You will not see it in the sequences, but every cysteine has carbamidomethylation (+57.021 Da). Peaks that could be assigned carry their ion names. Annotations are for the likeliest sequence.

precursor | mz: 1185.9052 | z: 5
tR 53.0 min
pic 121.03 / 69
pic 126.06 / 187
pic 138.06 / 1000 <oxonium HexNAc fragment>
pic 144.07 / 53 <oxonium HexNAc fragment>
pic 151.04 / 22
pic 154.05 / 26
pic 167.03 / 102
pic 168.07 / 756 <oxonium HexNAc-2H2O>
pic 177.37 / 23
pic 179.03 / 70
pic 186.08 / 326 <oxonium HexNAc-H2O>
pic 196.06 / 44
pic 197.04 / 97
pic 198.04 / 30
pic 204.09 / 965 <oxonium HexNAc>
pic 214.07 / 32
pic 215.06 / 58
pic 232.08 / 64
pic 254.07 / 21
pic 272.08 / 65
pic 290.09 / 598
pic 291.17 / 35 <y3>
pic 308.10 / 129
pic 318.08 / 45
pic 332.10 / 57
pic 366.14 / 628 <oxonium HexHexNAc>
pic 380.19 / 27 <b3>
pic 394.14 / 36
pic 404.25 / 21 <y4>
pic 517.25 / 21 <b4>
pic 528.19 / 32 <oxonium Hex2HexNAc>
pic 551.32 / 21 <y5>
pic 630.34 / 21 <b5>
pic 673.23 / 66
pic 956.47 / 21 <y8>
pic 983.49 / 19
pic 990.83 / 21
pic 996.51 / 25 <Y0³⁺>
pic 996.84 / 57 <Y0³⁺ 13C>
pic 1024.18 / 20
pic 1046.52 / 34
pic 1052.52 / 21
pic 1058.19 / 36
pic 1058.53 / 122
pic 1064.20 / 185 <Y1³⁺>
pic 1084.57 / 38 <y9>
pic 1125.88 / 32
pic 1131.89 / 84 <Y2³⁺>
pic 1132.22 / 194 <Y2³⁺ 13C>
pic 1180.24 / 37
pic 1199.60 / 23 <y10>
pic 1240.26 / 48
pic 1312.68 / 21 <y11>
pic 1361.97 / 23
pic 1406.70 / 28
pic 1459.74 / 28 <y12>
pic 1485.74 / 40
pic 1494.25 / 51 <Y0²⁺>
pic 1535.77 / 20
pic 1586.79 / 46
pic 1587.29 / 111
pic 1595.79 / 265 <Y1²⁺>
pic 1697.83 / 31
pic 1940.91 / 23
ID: ELHHLQEQNVSNVFLDKEEFFIGSK carrying about 2936 Da of N-glycan of unsettled composition, taking the precursor as the M+2 isotope peak (confidence 90%)
Precursor neutral mass: 5924.490 Da

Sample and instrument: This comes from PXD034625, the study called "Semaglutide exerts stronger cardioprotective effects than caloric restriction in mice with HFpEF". Origin (species): Mus musculus. Experimental condition: material: blood plasma. Protease for the digest: trypsin. Fragmentation used: HCD.